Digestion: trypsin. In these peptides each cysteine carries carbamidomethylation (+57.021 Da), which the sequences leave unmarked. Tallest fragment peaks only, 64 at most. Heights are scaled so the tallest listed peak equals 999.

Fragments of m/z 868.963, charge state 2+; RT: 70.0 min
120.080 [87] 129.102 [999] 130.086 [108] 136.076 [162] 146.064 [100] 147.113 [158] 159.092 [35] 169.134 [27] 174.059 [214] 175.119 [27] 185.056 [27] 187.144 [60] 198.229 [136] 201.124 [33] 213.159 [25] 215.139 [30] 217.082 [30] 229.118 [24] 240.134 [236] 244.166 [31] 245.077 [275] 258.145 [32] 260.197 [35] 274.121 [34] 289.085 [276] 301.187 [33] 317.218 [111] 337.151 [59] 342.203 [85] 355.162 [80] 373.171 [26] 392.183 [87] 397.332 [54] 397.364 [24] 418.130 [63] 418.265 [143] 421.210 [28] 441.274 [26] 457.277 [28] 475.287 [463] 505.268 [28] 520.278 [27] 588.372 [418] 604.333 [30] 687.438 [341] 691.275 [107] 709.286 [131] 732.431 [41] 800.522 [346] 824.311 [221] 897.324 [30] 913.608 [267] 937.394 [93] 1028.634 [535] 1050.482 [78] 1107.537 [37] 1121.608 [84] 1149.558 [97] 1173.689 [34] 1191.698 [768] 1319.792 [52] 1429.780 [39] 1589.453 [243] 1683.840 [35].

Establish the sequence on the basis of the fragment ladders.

Precursor at m/z 868.963 and 2+, hence neutral mass 1735.911 Da.

Reading the y ions from the C-terminus, with water plus a proton (19.018) as the start:
y1 147.113: +128.095 = K
y2 260.197: +113.084 = L/I
y3 317.218: +57.021 = G
y4 418.265: +101.047 = T
y5 475.287: +57.022 = G
y6 588.372: +113.085 = L/I
y7 687.438: +99.066 = V
y8 800.522: +113.084 = L/I
y9 913.608: +113.086 = L/I
y10 1028.634: +115.026 = D
y11 1191.698: +163.064 = Y
y12 1319.792: +128.094 = K
End of the y ladder to MH+: 417.13 = a stretch of undetermined residues

b ladder, read from the N-terminal end, beginning with a proton (1.007):
b1 174.059: +173.052 = M with the terminal +42.01
b2 289.085: +115.026 = D
b3 418.130: +129.045 = E
b5 709.286: +291.156 = tentatively K + Y, order unknown
b6 824.311: +115.025 = D
b7 937.394: +113.083 = L/I
b8 1050.482: +113.088 = L/I
b9 1149.558: +99.076 = V

The peptide comes out as (+42.01)-MDEKYDIIVLGTGLK, calculated mass 1735.907 Da. Caveat: nothing in these steps tells L from I.

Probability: 99%
Assigned peaks:
* 147.113 = y1
* 260.197 = y2
* 317.218 = y3
* 418.265 = y4
* 475.287 = y5
* 588.372 = y6
* 687.438 = y7
* 800.522 = y8
* 913.608 = y9
* 1028.634 = y10
* 1191.698 = y11
* 1319.792 = y12
* 174.059 = b1
* 289.085 = b2
* 418.130 = b3
* 709.286 = b5
* 824.311 = b6
* 937.394 = b7
* 1050.482 = b8
* 1149.558 = b9
* 129.102 = y1-H2O
* 130.086 = y1-NH3
* 457.277 = y5-H2O
* 1173.689 = y11-H2O
* 691.275 = b5-H2O
* 146.064 = a1
* 201.124 = internal DI-CO
* 213.159 = internal IV
* 217.082 = internal DE-CO
* 229.118 = internal DI
* 240.134 = internal EK-H2O
* 245.077 = internal DE
* 258.145 = internal EK
* 342.203 = internal DII
* 355.162 = internal DEK-H2O
* 373.171 = internal DEK
* 392.183 = internal YDI
* 421.210 = internal EKY
* 441.274 = internal DIIV
* 505.268 = internal YDII
* 520.278 = internal KYDI
* 136.076 = Y immonium